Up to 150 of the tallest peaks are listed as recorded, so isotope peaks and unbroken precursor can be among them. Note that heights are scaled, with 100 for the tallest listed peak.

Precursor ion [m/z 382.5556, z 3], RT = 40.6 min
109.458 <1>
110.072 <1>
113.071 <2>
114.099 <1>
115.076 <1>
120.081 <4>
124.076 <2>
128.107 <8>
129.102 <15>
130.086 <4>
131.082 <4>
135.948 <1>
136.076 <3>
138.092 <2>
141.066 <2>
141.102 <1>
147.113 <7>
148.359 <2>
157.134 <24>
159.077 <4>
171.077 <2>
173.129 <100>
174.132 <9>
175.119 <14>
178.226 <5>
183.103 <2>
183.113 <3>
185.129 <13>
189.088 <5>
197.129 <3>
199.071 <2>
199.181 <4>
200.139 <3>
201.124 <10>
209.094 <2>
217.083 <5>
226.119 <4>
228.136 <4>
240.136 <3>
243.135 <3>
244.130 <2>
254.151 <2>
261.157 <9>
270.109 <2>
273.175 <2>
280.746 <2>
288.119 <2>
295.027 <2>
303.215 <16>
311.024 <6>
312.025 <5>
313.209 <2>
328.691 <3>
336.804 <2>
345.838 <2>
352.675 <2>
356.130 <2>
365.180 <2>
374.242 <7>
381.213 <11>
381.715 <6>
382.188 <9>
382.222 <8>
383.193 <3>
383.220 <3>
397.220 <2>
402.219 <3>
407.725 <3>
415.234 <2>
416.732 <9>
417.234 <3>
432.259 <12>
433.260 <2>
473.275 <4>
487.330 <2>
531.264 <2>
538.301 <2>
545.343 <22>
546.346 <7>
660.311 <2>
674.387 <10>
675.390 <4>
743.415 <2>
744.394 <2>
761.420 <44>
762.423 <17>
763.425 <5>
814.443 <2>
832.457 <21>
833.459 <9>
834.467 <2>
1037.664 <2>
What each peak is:
- 175.119: y1
- 303.215: y2
- 432.259: y3
- 545.343: y4
- 273.175: y4++
- 674.387: y5
- 761.420: y6
- 832.457: y7
- 416.732: y7++
- 473.275: y8++
- 201.124: b2
- 415.234: y3-NH3
- 328.691: y5-H2O++
- 743.415: y6-H2O
- 744.394: y6-NH3
- 814.443: y7-H2O
- 407.725: y7-H2O++
- 183.113: b2-H2O
- 173.129: a2
- 131.082: int. AS-CO
- 141.066: int. AS-H2O
- 157.134: int. LA-CO
- 159.077: int. AS
- 185.129: int. LA
- 189.088: int. SE-CO
- 199.071: int. SE-H2O
- 217.083: int. SE
- 243.135: int. EI
- 270.109: int. ASE-H2O
- 288.119: int. ASE
- 174.132: a2 M+1
- 417.234: y7++ M+1
- 433.260: y3 M+1
- 546.346: y4 M+1
- 675.390: y5 M+1
- 762.423: y6 M+1
- 763.425: y6 M+2
- 833.459: y7 M+1
- 834.467: y7 M+2
Call: SILASEIEKR
Assignment confidence: 99%
Modifications: none | Formula: C49H88N14O17 | Intensity explained: 68% | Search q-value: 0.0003 | Protein: Exoribonuclease, putative (PBANKA_0810600, A0A509ANH7) | Position in protein: 141-150 | Taxon: Plasmodium berghei

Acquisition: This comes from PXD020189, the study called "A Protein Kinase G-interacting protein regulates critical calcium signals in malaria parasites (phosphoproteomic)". The sample was taken from Plasmodium berghei ANKA. Cleavage enzyme: trypsin. Instrument for these spectra: Orbitrap Fusion Lumos.